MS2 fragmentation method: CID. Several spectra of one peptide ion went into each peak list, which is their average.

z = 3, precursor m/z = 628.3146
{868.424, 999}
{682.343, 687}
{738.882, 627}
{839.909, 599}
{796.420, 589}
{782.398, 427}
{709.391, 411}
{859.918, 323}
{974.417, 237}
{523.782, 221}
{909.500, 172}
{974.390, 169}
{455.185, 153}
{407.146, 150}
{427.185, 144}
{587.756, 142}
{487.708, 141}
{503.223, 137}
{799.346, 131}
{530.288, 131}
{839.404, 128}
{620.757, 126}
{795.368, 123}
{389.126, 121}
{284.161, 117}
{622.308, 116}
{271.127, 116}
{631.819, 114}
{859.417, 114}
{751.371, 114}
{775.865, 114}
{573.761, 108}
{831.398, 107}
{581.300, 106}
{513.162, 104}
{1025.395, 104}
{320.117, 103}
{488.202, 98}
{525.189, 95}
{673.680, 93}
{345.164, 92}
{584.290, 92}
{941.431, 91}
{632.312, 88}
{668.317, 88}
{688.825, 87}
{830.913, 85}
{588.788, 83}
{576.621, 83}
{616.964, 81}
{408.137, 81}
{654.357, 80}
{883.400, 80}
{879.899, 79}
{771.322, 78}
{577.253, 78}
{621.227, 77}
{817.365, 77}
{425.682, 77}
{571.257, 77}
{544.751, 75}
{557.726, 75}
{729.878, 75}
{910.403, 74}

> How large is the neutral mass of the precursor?
That works out to 1881.922 Da: (m/z − 1.00728) × 3.

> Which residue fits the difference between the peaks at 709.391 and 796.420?
Difference 87.029, in line with serine (S) (residue mass 87.032).

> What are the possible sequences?
FGDSITTDHISPAGSIHK 0.99

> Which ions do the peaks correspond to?
284.161  y2
709.391  y7
796.420  y8
909.500  y9
523.782  y10(2+)
581.300  y11(2+)
631.819  y12(2+)
682.343  y13(2+)
738.882  y14(2+)
782.398  y15(2+)
839.909  y16(2+)
868.424  y17(2+)
320.117  b3
407.146  b4
974.417  b9
487.708  b9(2+)
587.756  b11(2+)
729.878  y14-18(2+)
830.913  y16-18(2+)
831.398  y16-17(2+)
859.417  y17-18(2+)
622.308  precursor-18(3+)
455.185  int(TTDH)
488.202  b9(2+) iso1
632.312  y12(2+) iso1

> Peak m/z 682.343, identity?
m/z 682.343 = y13(2+); the last 13 residues (TTDHISPAGSIHK), charge 2+.

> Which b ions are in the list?
b3, b4, b9 and b11.